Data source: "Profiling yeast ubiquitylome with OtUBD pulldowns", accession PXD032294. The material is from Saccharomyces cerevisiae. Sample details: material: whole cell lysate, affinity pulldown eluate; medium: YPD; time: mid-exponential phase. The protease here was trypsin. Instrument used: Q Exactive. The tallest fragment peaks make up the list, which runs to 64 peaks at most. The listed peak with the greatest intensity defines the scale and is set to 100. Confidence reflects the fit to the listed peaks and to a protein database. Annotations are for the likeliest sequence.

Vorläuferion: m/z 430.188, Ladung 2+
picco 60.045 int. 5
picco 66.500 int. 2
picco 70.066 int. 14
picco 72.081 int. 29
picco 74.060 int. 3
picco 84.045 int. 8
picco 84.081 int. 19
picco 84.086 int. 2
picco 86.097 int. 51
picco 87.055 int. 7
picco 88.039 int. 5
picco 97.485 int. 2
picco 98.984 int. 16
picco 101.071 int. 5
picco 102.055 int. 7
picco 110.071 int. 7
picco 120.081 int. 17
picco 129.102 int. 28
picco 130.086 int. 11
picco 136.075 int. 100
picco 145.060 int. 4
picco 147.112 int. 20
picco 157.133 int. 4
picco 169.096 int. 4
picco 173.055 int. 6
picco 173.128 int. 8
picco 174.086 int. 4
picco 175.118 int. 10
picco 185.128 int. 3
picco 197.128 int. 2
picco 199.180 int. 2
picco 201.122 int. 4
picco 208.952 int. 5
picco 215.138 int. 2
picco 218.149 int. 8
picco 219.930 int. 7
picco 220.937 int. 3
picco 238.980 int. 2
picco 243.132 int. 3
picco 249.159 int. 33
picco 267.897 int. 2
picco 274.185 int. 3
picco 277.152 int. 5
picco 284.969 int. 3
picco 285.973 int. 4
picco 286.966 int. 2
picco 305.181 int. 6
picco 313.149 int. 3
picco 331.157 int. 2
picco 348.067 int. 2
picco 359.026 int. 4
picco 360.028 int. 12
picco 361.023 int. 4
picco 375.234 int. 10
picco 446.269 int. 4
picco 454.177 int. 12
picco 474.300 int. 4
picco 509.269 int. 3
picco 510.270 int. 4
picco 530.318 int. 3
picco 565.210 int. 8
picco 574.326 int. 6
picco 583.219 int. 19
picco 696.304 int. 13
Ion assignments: imm(S) (60.045); imm(E-H2O) (84.045); imm(K-NH3) (84.081); imm(L/I) (86.097); imm(E) (102.055); y1-H2O (129.102); y1-NH3 (130.086); imm(Y) (136.075); y1 (147.112); y2-NH3 (201.122); internal LE-CO (215.138); y2 (218.149); internal LE (243.132); a2 (249.159); b2 (277.152); y3 (305.181); y4 (454.177); y5-H2O (565.210); y5 (583.219); y6 (696.304)
Assignment: YLEC[Methylthio]SAK [99%]
Modified residues: methylthio (MMTS) blocking on C4; Formula: C36H58N8O12S2; Theoretical neutral mass: 858.3616 Da; Share of listed intensity explained: 59%; Bond coverage: 6 of 6; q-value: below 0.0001; Source protein: GTP-binding protein RHO3 (RHO3, Q00245); Organism: Saccharomyces cerevisiae; Neutral mass: 858.361 Da